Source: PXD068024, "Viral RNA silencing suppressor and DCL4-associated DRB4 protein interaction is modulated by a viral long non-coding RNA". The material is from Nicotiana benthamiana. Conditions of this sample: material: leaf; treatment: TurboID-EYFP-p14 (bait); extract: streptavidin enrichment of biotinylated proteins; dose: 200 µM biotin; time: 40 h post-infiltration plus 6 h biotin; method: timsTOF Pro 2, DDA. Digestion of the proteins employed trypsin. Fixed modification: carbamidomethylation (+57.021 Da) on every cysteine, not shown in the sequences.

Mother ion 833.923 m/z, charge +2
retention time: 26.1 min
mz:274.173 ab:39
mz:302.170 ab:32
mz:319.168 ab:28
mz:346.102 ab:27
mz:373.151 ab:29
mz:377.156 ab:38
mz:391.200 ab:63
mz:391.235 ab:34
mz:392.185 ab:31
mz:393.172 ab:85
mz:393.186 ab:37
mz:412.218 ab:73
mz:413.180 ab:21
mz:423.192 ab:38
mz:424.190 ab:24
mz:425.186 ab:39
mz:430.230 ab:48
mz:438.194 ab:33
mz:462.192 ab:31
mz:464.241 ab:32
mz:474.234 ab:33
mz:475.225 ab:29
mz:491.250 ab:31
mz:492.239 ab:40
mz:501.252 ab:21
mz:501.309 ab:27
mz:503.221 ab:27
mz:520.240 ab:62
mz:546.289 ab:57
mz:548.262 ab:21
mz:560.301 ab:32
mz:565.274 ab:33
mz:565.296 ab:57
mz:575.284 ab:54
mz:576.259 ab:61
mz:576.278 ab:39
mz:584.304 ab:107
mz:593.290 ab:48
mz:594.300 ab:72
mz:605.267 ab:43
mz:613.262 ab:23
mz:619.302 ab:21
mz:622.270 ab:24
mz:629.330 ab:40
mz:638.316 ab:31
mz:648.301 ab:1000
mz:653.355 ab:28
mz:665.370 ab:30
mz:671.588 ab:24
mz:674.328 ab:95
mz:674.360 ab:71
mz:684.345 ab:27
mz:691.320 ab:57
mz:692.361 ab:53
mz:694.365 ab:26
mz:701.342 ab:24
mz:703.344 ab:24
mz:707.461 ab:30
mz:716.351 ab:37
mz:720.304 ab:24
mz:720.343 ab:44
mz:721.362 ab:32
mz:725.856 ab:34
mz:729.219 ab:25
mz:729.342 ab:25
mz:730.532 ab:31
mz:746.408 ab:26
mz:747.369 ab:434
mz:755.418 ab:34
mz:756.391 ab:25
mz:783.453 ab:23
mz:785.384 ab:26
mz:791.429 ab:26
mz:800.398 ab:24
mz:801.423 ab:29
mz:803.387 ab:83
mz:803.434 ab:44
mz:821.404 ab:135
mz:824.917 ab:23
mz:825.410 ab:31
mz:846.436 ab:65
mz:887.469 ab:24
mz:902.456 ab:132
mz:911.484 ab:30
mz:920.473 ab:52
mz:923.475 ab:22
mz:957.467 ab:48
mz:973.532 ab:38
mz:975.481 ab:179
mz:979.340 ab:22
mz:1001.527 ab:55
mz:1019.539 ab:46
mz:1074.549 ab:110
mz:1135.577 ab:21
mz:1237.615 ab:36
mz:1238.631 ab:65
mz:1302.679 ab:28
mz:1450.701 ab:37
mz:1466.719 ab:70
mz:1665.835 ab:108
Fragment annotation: 423.192 -> y3 +M[Oxidation]EK, 648.301 -> y5 +PQ, 747.369 -> y6 +V, 846.436 -> y7 +V, 975.481 -> y8 +E, 1074.549 -> y9 +V, 1237.615 -> y10 +Y, 1466.719 -> y12 +TQ, 302.170 -> b3 +SIT, 430.230 -> b4 +Q, 593.290 -> b5 +Y, 692.361 -> b6 +V, 821.404 -> b7 +E, 920.473 -> b8 +V, 1019.539 -> b9 +V, 584.304 -> y5-CH4SO, 911.484 -> y8-CH4SO, 957.467 -> y8-H2O, 674.328 -> y11-H2O++, 412.218 -> b4-H2O, 575.284 -> b5-H2O, 803.387 -> b7-H2O, 902.456 -> b8-H2O, 1001.527 -> b9-H2O, 274.173 -> a3, 565.296 -> a5, 824.917 -> precursor-H2O++, 825.410 -> precursor-NH3++, 373.151 -> int PQM[Oxidation], 391.200 -> int QYV, 491.250 -> int YVEV, 520.240 -> int QYVE
Candidate: SITQYVEVVPQM[Oxidation]EK
ID confidence: 0.99
Mods: oxidation on M12
Calculated mass: 1665.8284 Da
Intensity explained: 59%
Bond coverage: 9 of 13
Observed mass: 1665.831 Da